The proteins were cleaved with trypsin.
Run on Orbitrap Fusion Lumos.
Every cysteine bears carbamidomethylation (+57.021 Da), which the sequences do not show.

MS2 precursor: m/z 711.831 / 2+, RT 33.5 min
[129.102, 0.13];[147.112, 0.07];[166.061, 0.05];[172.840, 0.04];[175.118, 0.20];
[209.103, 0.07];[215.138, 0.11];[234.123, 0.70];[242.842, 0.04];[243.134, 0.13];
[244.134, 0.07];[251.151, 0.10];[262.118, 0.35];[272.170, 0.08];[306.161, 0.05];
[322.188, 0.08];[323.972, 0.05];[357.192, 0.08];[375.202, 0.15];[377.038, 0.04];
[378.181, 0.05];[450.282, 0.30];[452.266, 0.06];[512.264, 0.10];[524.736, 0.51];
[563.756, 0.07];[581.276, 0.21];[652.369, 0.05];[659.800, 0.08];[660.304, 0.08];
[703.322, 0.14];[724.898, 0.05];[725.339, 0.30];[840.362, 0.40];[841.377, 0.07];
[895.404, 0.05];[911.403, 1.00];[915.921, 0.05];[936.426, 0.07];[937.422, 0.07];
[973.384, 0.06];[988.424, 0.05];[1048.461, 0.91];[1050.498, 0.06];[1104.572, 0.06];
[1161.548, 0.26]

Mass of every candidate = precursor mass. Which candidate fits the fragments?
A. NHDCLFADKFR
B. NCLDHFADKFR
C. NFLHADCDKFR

Answer: C
A count of matched b and y ions gives 4 for A, 4 for B and 14 for C.

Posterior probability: 99%
Peaks accounted for:
175.118,y1
209.103,int(HA)
234.123,a2
251.151,int(LH)
262.118,b2
322.188,y2
357.192,b3-H2O
375.202,b3
450.282,y3
512.264,b4
524.736,y8++
581.276,y9++
703.322,precursor-NH3++
725.339,y5
840.362,y6
911.403,y7
973.384,b8
1048.461,y8
1161.548,y9